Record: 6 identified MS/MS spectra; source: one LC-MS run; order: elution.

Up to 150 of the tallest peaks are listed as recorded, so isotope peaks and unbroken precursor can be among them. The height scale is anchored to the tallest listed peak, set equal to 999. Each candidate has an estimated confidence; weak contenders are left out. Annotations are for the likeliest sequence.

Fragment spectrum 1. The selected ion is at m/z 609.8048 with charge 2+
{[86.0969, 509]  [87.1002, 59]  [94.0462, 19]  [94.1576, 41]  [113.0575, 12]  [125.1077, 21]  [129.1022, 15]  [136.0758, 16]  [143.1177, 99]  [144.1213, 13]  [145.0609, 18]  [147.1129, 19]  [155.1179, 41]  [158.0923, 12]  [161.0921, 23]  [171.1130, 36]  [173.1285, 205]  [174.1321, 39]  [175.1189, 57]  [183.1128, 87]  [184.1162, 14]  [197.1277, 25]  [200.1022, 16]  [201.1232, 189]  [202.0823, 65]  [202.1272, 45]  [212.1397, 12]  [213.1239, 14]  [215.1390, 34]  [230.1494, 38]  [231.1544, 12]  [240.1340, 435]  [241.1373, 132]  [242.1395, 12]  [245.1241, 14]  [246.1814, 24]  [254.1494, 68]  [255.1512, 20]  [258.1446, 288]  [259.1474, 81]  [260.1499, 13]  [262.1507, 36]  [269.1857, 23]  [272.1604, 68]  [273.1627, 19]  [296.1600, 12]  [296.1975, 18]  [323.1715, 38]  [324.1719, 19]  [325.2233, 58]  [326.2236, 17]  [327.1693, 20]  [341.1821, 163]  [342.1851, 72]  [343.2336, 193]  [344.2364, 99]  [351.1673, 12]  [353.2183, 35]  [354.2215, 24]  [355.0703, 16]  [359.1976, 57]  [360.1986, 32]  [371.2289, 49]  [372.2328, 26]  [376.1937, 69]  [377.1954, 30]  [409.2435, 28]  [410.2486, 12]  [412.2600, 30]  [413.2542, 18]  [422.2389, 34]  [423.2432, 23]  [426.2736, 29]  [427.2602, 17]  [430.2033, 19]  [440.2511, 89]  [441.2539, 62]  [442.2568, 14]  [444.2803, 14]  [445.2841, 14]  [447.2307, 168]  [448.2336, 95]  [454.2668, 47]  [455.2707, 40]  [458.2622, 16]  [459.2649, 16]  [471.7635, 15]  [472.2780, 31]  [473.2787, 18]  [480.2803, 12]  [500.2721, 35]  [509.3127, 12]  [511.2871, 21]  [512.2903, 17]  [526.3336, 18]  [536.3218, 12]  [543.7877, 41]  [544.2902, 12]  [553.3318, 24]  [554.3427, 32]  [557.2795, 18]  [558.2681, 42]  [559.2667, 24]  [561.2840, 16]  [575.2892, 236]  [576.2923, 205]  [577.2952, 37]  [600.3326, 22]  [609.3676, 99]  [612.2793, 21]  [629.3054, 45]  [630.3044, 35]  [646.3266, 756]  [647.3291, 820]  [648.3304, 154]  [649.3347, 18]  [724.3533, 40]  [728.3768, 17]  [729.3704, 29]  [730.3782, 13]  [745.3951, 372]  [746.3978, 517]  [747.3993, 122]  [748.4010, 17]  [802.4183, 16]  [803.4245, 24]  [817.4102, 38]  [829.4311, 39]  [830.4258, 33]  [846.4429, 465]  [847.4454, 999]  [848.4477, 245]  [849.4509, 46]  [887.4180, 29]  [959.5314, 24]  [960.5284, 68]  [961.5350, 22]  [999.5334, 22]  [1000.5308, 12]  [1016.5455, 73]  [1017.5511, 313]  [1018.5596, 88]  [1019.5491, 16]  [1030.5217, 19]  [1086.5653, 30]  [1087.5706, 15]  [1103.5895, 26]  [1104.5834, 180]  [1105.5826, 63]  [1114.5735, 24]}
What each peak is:
* 129.1022 = y1-H2O
* 136.0758 = Y immonium
* 147.1129 = y1
* 161.0921 = a2
* 246.1814 = y2
* 409.2435 = y3
* 410.2486 = y3 M+1
* 480.2803 = y4
* 817.4102 = y7
* 1030.5217 = y10
Matches:
1) TSGGVSSYAYVK - 0.90
Likely co-fragmented peptide: LSGLTVAQANSR, charge 2, m/z 608.83; its peaks: y1 175.1189, b2 201.1232, b3 258.1446, y2 262.1507, b4 371.2289, y3 376.1937, y4 447.2307, b5 472.2780, y5 575.2892, y6 646.3266, y7 745.3951, y8 846.4429, y9 959.5314, y10 1016.5455

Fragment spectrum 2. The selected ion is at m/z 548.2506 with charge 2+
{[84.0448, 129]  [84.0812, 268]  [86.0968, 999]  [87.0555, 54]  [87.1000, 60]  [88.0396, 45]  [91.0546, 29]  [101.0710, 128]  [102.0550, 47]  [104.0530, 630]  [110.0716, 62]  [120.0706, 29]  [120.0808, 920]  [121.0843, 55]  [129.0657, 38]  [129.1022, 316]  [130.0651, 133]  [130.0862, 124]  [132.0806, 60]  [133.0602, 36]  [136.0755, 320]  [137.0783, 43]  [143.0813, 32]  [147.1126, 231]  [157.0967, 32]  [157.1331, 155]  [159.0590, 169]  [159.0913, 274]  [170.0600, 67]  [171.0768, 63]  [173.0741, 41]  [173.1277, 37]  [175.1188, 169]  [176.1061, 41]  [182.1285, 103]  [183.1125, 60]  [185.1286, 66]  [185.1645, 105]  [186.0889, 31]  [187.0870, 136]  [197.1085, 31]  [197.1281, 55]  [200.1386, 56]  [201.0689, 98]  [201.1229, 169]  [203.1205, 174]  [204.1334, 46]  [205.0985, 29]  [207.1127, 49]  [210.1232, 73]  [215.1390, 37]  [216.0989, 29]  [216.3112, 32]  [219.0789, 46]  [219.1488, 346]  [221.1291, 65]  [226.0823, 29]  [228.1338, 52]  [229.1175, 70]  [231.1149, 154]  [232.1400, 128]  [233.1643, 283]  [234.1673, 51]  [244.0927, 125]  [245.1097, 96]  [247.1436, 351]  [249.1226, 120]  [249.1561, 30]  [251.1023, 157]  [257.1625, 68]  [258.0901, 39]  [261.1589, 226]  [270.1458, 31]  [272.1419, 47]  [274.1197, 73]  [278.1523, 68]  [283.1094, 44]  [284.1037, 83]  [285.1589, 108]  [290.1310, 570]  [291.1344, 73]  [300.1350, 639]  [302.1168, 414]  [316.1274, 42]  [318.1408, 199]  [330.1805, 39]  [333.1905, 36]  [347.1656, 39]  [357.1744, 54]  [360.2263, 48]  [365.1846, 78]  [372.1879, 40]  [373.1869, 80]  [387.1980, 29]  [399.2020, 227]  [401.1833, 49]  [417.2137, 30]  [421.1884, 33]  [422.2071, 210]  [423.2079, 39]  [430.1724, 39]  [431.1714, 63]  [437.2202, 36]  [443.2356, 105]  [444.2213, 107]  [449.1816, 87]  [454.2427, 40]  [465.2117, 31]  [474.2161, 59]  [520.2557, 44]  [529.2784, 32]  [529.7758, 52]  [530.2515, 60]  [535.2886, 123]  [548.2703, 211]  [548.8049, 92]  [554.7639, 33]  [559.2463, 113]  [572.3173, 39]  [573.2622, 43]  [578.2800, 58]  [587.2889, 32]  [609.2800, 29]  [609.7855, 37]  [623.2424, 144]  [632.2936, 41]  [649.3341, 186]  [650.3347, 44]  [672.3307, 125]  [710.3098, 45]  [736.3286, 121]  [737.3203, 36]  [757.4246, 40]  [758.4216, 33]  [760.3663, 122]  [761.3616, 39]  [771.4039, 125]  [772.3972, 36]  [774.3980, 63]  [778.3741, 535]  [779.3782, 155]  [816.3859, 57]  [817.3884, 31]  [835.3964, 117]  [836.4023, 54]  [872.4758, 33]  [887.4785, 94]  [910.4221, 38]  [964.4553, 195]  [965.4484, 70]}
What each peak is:
* 84.0448 = E-H2O immonium
* 84.0812 = K-NH3 immonium
* 86.0968 = L/I immonium
* 87.0555 = N immonium
* 87.1000 = L/I immonium M+1
* 102.0550 = E immonium
* 104.0530 = M immonium
* 129.1022 = y1-H2O
* 130.0862 = y1-NH3
* 147.1126 = y1
* 159.0913 = W immonium
* 278.1523 = y2
* 290.1310 = a2
* 291.1344 = a2 M+1
* 357.1744 = ENI internal
* 365.1846 = y3
* 372.1879 = NIGS internal
* 422.2071 = y4
* 423.2079 = y4 M+1
* 430.1724 = WEN internal
* 474.2161 = y8-NH3++
* 535.2886 = y5
* 649.3341 = y6
* 650.3347 = y6 M+1
* 760.3663 = y7-H2O
* 778.3741 = y7
* 779.3782 = y7 M+1
* 964.4553 = y8
Matches:
1) MWENIGSMK - 0.99

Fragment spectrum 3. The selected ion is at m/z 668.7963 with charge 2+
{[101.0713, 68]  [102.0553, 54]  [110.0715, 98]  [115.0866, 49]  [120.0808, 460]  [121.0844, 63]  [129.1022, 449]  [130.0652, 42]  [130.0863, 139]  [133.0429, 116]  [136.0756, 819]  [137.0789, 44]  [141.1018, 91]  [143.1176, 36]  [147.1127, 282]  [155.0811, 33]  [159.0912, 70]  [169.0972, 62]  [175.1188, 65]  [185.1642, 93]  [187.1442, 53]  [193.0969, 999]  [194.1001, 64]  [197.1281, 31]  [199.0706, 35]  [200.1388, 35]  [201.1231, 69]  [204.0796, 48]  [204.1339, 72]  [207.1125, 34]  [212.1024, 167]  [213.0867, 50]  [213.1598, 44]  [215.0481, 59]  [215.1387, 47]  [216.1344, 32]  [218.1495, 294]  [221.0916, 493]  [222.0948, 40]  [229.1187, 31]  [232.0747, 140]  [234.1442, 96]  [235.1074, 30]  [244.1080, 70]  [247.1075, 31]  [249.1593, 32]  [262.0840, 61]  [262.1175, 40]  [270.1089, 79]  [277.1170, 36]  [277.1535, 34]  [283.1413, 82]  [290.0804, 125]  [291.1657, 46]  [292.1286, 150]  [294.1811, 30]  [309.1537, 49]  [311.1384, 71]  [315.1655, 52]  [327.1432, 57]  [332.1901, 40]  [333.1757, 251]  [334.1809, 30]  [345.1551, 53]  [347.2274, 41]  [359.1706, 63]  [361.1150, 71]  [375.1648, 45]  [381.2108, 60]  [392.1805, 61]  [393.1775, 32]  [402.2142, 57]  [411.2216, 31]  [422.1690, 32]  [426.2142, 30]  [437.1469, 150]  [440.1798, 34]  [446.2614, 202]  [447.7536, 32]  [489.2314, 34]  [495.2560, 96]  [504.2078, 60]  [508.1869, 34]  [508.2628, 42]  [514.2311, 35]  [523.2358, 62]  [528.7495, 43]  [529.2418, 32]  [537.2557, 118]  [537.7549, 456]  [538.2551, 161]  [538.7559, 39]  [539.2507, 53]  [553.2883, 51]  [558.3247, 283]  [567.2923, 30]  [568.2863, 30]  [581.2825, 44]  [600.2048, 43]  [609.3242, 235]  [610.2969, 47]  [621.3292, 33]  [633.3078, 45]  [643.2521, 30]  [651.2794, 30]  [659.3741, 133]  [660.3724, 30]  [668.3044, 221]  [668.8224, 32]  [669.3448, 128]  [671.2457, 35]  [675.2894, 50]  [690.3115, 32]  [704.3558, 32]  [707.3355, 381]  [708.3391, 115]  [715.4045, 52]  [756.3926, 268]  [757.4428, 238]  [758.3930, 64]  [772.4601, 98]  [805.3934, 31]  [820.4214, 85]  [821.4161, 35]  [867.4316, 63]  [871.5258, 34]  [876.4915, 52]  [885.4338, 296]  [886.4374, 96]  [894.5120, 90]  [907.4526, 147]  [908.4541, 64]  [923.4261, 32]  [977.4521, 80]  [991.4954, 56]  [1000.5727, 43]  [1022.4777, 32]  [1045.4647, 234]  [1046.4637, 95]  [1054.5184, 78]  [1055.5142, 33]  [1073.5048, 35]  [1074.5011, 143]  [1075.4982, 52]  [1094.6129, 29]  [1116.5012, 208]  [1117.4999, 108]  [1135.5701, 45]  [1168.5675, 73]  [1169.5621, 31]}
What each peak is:
* 102.0553 = E immonium
* 120.0808 = F immonium
* 121.0844 = F immonium M+1
* 129.1022 = y1-H2O
* 130.0863 = y1-NH3
* 133.0429 = C(cam) immonium
* 136.0756 = Y immonium
* 137.0789 = Y immonium M+1
* 147.1127 = y1
* 193.0969 = a2
* 194.1001 = a2 M+1
* 200.1388 = y2-H2O
* 201.1231 = y2-NH3
* 204.0796 = AC[+57.0215]-CO internal
* 207.1125 = YA-CO internal
* 218.1495 = y2
* 221.0916 = b2
* 222.0948 = b2 M+1
* 229.1187 = LD internal
* 232.0747 = AC[+57.0215] internal
* 235.1074 = YA internal
* 249.1593 = YL-CO internal
* 262.0840 = C[+57.0215]E-CO internal
* 277.1170 = EF internal
* 277.1535 = YL internal
* 290.0804 = C[+57.0215]E internal
* 292.1286 = b3
* 311.1384 = FY internal
* 315.1655 = y3-H2O
* 333.1757 = y3
* 334.1809 = y3 M+1
* 361.1150 = AC[+57.0215]E internal
* 392.1805 = YLD internal
* 422.1690 = EFY-H2O internal
* 437.1469 = C[+57.0215]EF internal
* 440.1798 = EFY internal
* 446.2614 = y4
* 508.1869 = AC[+57.0215]EF internal
* 514.2311 = y8-H2O++
* 523.2358 = y8++
* 539.2507 = FYLD internal
* 609.3242 = y5
* 756.3926 = y6
* 867.4316 = y7-H2O
* 885.4338 = y7
* 886.4374 = y7 M+1
* 1045.4647 = y8
* 1046.4637 = y8 M+1
* 1116.5012 = y9
* 1117.4999 = y9 M+1
Matches:
1) GYAC[+57.0215]EFYLDAK - 0.99
Likely co-fragmented peptide: APNFSLPDYQGK, charge 2, m/z 668.83; its peaks: b2 169.0972, y2 204.1339, b3 283.1413, y3 332.1901, y4 495.2560, y6 707.3355, y7 820.4214, y8 907.4526, y9 1054.5184, y10 1168.5675

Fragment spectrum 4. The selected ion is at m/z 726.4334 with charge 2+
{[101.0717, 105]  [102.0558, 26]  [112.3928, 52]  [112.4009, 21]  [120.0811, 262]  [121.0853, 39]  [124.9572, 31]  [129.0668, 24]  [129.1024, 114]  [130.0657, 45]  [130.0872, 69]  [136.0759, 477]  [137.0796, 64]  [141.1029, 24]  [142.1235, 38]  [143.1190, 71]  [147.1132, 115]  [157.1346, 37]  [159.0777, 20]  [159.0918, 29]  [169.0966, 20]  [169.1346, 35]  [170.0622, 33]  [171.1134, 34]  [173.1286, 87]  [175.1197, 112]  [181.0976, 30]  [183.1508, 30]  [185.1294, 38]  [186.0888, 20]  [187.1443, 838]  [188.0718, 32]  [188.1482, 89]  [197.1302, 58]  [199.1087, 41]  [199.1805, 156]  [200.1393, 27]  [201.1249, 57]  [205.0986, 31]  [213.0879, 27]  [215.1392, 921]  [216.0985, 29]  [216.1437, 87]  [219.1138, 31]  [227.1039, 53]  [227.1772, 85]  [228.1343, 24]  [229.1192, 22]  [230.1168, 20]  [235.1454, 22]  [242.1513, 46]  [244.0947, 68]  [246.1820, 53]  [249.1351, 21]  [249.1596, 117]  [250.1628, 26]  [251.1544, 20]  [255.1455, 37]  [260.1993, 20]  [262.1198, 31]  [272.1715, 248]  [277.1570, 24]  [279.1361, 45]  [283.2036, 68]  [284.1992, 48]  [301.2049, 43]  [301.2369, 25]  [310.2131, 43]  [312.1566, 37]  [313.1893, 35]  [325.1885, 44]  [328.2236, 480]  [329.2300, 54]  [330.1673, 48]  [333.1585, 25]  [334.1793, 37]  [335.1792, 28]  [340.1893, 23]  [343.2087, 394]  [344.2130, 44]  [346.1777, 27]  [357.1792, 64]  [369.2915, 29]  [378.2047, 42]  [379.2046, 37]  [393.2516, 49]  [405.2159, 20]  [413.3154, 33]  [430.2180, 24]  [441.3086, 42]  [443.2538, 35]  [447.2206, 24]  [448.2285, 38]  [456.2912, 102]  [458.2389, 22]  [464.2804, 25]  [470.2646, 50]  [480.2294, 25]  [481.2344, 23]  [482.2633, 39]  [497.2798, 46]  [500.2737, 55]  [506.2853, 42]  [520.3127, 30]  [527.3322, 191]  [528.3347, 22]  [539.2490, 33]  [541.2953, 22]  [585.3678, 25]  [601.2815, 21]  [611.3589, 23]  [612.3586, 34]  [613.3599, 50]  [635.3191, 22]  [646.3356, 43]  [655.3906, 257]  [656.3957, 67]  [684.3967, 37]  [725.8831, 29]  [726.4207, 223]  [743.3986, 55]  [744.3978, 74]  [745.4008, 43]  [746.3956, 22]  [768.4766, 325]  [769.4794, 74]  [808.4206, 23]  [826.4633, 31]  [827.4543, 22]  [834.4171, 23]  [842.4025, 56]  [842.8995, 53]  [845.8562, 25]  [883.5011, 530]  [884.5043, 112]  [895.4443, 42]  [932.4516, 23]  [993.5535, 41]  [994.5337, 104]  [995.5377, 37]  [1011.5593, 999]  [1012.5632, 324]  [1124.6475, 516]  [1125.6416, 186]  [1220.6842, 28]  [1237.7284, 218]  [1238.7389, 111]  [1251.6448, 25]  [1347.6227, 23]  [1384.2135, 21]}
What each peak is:
* 101.0717 = Q immonium
* 141.1029 = AP-CO internal
* 157.1346 = AI-CO internal
* 169.0966 = AP internal
* 175.1197 = y1
* 185.1294 = AI internal
* 187.1443 = a2
* 188.1482 = a2 M+1
* 197.1302 = b2-H2O
* 199.1805 = LL-CO internal
* 201.1249 = DL-CO internal
* 215.1392 = b2
* 216.0985 = QD-CO internal
* 216.1437 = b2 M+1
* 227.1772 = LL internal
* 229.1192 = DL internal
* 242.1513 = IQ internal
* 244.0947 = QD internal
* 255.1455 = y2-NH3
* 272.1715 = y2
* 310.2131 = b3-H2O
* 313.1893 = LQA internal
* 328.2236 = b3
* 329.2300 = b3 M+1
* 343.2087 = y3
* 344.2130 = y3 M+1
* 357.1792 = IQD internal
* 413.3154 = a4
* 441.3086 = b4
* 456.2912 = y4
* 470.2646 = LIQD internal
* 497.2798 = y9-H2O++
* 506.2853 = y9++
* 527.3322 = y5
* 528.3347 = y5 M+1
* 655.3906 = y6
* 656.3957 = a6
* 684.3967 = b6
* 768.4766 = y7
* 769.4794 = y7 M+1
* 883.5011 = y8
* 884.5043 = y8 M+1
* 993.5535 = y9-H2O
* 994.5337 = y9-NH3
* 995.5377 = y9-NH3 M+1
* 1011.5593 = y9
* 1012.5632 = y9 M+1
* 1124.6475 = y10
* 1125.6416 = y10 M+1
* 1237.7284 = y11
* 1238.7389 = y11 M+1
Matches:
1) TLLIQDLQAIAPR - 0.99

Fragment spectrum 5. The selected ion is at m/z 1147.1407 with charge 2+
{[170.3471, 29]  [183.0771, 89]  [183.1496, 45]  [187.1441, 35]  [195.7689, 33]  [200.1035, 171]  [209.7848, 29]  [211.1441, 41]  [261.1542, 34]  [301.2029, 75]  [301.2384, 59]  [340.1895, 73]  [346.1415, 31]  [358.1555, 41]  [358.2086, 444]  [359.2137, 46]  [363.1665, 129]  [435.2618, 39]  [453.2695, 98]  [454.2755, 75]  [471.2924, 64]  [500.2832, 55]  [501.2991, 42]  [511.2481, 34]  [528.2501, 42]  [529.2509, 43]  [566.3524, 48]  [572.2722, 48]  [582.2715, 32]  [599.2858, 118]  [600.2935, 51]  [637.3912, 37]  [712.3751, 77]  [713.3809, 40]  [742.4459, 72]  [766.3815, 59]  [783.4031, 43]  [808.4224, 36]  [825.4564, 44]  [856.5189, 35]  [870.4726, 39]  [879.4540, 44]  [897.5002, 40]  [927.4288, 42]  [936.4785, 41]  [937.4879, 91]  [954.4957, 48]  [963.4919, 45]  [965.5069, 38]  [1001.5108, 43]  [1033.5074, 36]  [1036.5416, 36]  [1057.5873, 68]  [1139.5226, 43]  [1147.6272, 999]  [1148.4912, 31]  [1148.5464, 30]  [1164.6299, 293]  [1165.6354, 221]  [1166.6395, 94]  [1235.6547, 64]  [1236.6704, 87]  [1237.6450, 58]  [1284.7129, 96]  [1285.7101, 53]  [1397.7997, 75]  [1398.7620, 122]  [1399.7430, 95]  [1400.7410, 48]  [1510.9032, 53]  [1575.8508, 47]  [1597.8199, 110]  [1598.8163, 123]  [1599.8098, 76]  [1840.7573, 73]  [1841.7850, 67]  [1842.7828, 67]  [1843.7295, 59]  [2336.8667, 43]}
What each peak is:
* 261.1542 = y3
* 358.2086 = y4
* 359.2137 = y4 M+1
* 471.2924 = y5
* 742.4459 = y8
* 766.3815 = b7-NH3
* 783.4031 = b7
* 879.4540 = b8-NH3
* 1057.5873 = y11
* 1284.7129 = y13
* 1285.7101 = y13 M+1
* 1397.7997 = y14
Matches:
1) LALDNQQIINLSDIGTLLPGGK - 0.90

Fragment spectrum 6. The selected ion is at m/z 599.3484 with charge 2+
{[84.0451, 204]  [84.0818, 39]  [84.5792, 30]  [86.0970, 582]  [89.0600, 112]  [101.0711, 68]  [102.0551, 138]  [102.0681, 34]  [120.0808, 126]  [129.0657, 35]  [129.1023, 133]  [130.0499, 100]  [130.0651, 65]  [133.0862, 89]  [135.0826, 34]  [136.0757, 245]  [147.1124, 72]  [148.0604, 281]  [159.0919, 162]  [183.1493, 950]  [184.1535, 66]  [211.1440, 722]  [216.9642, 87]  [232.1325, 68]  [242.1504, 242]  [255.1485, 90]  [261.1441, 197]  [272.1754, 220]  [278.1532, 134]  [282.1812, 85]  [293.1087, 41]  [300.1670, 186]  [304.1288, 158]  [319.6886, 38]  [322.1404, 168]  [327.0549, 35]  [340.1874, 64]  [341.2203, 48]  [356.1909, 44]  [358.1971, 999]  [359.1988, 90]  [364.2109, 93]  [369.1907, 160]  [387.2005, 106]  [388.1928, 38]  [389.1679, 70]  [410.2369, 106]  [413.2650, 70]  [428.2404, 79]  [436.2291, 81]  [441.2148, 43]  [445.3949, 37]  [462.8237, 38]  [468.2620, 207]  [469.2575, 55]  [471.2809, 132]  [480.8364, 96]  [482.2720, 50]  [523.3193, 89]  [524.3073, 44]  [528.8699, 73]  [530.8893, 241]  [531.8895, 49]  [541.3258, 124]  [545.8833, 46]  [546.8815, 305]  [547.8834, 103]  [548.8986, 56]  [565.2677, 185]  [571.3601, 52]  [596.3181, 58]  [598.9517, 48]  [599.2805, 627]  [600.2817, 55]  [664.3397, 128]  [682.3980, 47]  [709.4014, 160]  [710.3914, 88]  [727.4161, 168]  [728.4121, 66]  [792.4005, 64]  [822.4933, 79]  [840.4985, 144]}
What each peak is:
* 84.0451 = E-H2O immonium
* 86.0970 = L/I immonium
* 101.0711 = Q immonium
* 102.0551 = E immonium
* 130.0499 = y1-H2O
* 148.0604 = y1
* 159.0919 = W immonium
* 261.1441 = y2
* 272.1754 = a2
* 300.1670 = b2
* 340.1874 = y3-H2O
* 341.2203 = VIQ internal
* 358.1971 = y3
* 359.1988 = y3 M+1
* 369.1907 = b3-H2O
* 387.2005 = b3
* 468.2620 = b4-H2O
* 471.2809 = y4
* 709.4014 = b6-H2O
* 710.3914 = b6-NH3
* 727.4161 = b6
* 822.4933 = b7-H2O
* 840.4985 = b7
Matches:
1) WLSVIQIPIE - 0.99

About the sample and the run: organism=Segatella baroniae B14. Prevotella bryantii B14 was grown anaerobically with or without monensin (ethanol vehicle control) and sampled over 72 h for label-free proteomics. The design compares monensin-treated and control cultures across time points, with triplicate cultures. Protein extraction, SDS-PAGE, in-gel tryptic digest, STAGE tips; nano-LC (C18, 110 min gradient) on Q Exactive HF-X, label-free quantification with MaxQuant. The sample: strain: B14; material: cells; medium: M2-B. Protease used: trypsin. Fragmentation: HCD.